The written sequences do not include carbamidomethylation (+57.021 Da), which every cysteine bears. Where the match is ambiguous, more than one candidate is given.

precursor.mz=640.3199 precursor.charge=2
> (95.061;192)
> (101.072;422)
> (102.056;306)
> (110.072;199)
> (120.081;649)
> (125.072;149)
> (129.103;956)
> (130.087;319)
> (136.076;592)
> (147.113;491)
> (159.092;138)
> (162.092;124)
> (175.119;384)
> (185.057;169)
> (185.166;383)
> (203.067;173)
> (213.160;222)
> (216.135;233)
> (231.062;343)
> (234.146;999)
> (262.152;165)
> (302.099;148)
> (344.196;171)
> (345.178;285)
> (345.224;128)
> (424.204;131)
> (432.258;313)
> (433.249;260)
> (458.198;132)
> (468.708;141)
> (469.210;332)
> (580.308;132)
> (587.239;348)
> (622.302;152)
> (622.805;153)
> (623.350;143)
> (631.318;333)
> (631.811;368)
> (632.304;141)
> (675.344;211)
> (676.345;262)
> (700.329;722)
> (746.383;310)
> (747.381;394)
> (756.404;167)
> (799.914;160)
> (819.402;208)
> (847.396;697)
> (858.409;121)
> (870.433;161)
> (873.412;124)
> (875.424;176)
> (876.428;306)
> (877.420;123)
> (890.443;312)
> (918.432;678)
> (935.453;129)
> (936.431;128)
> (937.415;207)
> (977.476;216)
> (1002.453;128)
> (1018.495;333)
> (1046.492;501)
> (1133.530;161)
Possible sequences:
* [Formyl]-ASRDEIFAQSK	45%
* AS[Formyl]RDEIFAQSK	30%
Localization is not certain.
Measured neutral mass: 1278.625 Da
Explained peaks (first sequence): 101.072: Imm-Q, 102.056: Imm-E, 120.081: Imm-F, 129.103: y1-H2O, 130.087: y1-NH3, 147.113: y1, 216.135: y2-H2O, 234.146: y2, 344.196: y3-H2O, 345.178: y3-NH3, 424.204: b7^2, 458.198: b4, 580.308: y5, 587.239: b5, 631.318: p-H2O^2, 631.811: p-NH3^2, 700.329: b6, 819.402: a7, 847.396: b7, 890.443: a8, 918.432: b8, 1018.495: a9, 1046.492: b9, 1133.530: b10

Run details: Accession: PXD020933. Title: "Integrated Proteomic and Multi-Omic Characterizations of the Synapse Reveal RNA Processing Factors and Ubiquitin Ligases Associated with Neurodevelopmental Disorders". The study covers Homo sapiens and Mus musculus. Sample conditions: material: cortex; genotype: wild type; treatment: immunoprecipitation with anti-CUL3; time: adult; extract: immunoprecipitate. Cleavage enzyme: trypsin. Measured on Q Exactive (HCD).